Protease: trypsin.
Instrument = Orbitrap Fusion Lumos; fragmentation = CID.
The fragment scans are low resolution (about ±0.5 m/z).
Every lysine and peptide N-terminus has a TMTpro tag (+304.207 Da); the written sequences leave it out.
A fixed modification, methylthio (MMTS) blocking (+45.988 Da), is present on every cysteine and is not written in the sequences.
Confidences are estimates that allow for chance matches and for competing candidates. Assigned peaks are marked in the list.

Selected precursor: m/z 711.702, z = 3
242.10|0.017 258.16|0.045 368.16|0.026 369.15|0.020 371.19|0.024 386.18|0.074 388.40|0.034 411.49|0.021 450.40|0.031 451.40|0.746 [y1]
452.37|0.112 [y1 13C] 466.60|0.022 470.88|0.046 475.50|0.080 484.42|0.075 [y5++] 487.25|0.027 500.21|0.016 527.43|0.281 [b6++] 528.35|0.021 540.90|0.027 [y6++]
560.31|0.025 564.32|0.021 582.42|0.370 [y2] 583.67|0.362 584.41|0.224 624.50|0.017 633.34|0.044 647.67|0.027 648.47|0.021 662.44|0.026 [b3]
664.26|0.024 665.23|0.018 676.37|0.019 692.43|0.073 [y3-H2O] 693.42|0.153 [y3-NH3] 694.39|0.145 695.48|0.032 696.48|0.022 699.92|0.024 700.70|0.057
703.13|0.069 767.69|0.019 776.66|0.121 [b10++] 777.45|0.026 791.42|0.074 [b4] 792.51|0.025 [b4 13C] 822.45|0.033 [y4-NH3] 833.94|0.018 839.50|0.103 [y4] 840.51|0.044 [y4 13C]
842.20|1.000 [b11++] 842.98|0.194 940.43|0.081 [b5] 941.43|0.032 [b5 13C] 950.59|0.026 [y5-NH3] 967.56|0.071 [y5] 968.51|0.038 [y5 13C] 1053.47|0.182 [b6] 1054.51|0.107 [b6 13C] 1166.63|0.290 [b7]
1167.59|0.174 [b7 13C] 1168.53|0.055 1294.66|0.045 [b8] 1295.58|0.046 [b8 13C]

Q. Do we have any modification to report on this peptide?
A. No modification to report.

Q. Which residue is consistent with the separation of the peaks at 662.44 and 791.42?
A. Peak-to-peak difference 128.98; matches glutamate (E), residue mass 129.04.

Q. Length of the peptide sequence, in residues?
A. Residue count: 12.

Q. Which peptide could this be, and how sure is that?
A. {"EDLECLIQEQMK": "99%"}

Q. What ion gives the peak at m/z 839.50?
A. Identity of m/z 839.50: y4 - the last 4 residues (EQMK), charge 1+.

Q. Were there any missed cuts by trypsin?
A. No site was missed.

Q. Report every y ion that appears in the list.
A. y1, y2, y4, y5 and y6.